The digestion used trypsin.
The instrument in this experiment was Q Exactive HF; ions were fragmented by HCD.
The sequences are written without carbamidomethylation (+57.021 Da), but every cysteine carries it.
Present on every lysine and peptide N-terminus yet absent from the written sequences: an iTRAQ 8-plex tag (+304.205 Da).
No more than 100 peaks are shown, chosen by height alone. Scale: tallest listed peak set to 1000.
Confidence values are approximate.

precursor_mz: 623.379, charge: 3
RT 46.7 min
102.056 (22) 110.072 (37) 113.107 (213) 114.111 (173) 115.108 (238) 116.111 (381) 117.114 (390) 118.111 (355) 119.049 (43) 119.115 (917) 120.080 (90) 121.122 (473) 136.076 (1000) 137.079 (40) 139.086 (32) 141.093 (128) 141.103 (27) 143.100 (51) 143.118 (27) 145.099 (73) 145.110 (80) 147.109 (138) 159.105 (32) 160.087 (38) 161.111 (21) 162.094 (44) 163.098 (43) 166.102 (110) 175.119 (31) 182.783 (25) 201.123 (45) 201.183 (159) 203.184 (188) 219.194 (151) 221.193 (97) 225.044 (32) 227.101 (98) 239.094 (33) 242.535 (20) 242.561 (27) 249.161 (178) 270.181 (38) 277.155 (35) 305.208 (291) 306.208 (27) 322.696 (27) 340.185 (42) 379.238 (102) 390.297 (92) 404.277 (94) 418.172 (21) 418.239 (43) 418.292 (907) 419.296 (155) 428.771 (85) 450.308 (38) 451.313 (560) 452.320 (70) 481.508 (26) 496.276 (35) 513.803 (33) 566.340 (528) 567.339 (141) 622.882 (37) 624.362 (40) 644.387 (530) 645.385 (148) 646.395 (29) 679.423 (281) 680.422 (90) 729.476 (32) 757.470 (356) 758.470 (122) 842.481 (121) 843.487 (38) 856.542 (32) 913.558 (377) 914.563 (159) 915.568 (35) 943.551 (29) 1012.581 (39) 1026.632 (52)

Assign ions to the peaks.
451.31 y1 +K
566.34 y2 +D
679.42 y3 +L
842.48 y4 +Y
1012.58 y6 +GL
418.29 b1 +L
644.39 b3 +PE
757.47 b4 +I
856.54 b5 +V
913.56 b6 +G
1026.63 b7 +L
390.30 a1
729.48 a4
227.10 internal-PE
270.18 internal-IVG
340.19 internal-PEI
102.06 imm(E)
136.08 imm(Y)
305.21 cleaved tag
113.11 tag reporter
114.11 tag reporter
115.11 tag reporter
116.11 tag reporter
117.11 tag reporter
118.11 tag reporter
119.12 tag reporter
121.12 tag reporter
137.08 imm(Y) 13C
306.21 cleaved tag 13C
419.30 b1 13C
452.32 y1 13C
567.34 y2 13C
645.39 b3 13C
680.42 y3 13C
758.47 b4 13C
843.49 y4 13C
914.56 b6 13C
915.57 b6 13C2

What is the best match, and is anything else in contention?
{"LPEIVGLYLDK": "99%"}